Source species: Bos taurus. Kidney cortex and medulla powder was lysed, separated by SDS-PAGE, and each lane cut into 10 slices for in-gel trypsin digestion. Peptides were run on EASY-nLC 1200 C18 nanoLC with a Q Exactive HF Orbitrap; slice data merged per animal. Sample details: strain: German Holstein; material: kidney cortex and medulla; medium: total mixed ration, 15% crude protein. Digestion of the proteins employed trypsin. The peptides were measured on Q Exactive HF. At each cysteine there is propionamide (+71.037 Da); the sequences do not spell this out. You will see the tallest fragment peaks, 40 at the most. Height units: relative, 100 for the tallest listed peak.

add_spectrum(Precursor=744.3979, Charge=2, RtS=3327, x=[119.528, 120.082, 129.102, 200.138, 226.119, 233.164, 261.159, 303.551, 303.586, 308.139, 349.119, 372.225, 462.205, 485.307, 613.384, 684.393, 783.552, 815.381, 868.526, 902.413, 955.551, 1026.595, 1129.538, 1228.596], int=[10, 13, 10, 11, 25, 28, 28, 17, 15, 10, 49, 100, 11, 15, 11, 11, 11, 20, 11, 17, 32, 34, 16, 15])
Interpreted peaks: [(372.225, "y3 +PQK"), (485.307, "y4 +I"), (684.393, "y6 +AQ"), (868.526, "y8 +AL"), (955.551, "y9 +S"), (1026.595, "y10 +A"), (349.119, "b3 +SNM[Oxidation]"), (462.205, "b4 +I"), (129.102, "y1-H2O"), (226.119, "internal PQ")]
Match: SNM[Oxidation]IASALAQIPQK (99%)
Molecular formula: C63H110N18O21S
Theoretical neutral mass: 1486.7814 Da
Mass error: -0.1 ppm
Bonds covered: 7 of 13
Source protein: UDP-glucuronosyltransferase (MGC152010, A0A3Q1MKS1)
Residues: 321-334
Taxon: Bos taurus
Precursor neutral mass: 1486.781 Da
Order taken from the database: S1-M3, A7-L8, A9-Q10, P12-K14